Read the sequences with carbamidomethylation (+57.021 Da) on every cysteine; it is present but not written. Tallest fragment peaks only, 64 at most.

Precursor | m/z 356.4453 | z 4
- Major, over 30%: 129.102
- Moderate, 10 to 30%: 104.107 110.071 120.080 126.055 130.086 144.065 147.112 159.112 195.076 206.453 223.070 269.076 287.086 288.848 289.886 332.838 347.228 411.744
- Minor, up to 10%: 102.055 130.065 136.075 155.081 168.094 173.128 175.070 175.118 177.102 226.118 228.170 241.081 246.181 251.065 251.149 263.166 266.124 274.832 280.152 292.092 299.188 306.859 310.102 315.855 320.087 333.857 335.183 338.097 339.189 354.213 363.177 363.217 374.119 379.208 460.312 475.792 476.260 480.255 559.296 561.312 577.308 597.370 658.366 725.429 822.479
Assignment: (ac)-EDSVKPGAHLTVK
Confidence: confident, 99%
Modified residues: acetylation on the N-terminus | Theoretical neutral mass: 1421.7514 Da | Error: +0.5 ppm | Bonds covered: 10 of 12 | Observed mass: 1421.752 Da | Order not fixed by the main ion series: E1-D2, G7-A8
Peaks accounted for: 102.055 (Imm-E) | 110.071 (Imm-H) | 129.102 (y1-H2O) | 130.086 (y1-NH3) | 144.065 (a1) | 147.112 (y1) | 226.118 (int. PGA) | 228.170 (y2-H2O) | 246.181 (y2) | 263.166 (y10(4+)) | 266.124 (int. GAH) | 269.076 (b2-H2O) | 274.832 (y8(3+)) | 287.086 (b2) | 299.188 (y5(2+)) | 347.228 (y3) | 354.213 (y7-H2O(2+)) | 363.177 (int. PGAH) | 363.217 (y7(2+)) | 374.119 (b3) | 379.208 (int. GAHL) | 411.744 (y8(2+)) | 460.312 (y4) | 475.792 (y9(2+)) | 476.260 (int. PGAHL) | 577.308 (int. PGAHLT) | 597.370 (y5) | 725.429 (y7) | 822.479 (y8)

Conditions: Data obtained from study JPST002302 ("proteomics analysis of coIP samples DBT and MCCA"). The biological material was derived from Mus musculus. Experimental condition: genotype: wild type; treatment: IgG control pull-down. Digested with trypsin. Precursors were fragmented using HCD; instrument: Q Exactive.